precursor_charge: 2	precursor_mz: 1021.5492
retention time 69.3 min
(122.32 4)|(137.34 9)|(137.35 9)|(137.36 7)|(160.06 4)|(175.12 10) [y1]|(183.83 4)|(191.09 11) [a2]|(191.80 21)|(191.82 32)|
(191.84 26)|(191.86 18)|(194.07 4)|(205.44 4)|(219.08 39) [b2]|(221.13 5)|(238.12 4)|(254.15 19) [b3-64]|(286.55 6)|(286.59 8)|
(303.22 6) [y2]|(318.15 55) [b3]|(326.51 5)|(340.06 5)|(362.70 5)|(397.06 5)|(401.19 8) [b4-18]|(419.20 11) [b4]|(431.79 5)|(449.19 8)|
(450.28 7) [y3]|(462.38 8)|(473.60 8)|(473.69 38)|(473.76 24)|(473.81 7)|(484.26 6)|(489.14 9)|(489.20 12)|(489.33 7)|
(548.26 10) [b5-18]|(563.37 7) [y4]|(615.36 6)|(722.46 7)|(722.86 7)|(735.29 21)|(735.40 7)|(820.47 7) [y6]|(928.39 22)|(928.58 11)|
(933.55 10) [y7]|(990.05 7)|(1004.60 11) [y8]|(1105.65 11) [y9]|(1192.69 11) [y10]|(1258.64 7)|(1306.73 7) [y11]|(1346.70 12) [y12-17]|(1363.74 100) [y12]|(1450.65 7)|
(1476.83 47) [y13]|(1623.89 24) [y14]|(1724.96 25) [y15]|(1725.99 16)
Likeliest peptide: M[Oxidation]AVTFIGNSTAIQELFKR, 99%
Chemical formula: C91H148N24O27S | Precursor mass error: +8.4 ppm | Matched intensity: 51% | Bonds covered: 15 of 17 | Source protein: Tubulin beta chain (TUBB, P07437) | Location: 363-380 | Protein's organism: Homo sapiens | Neutral mass: 2041.084 Da

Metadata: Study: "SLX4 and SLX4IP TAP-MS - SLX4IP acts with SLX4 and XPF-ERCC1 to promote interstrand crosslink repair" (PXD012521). The sample comes from Homo sapiens. Sample conditions: strain: HEK293T; material: cells; genotype: stable expression of C-terminal SFB-tagged SLX4IP; treatment: mitomycin C; dose: 100 ng/ml; time: 24 h; extract: tandem affinity purification (streptavidin and S-protein beads). Digested with trypsin. Mass spectrometer Q Exactive, fragmentation HCD.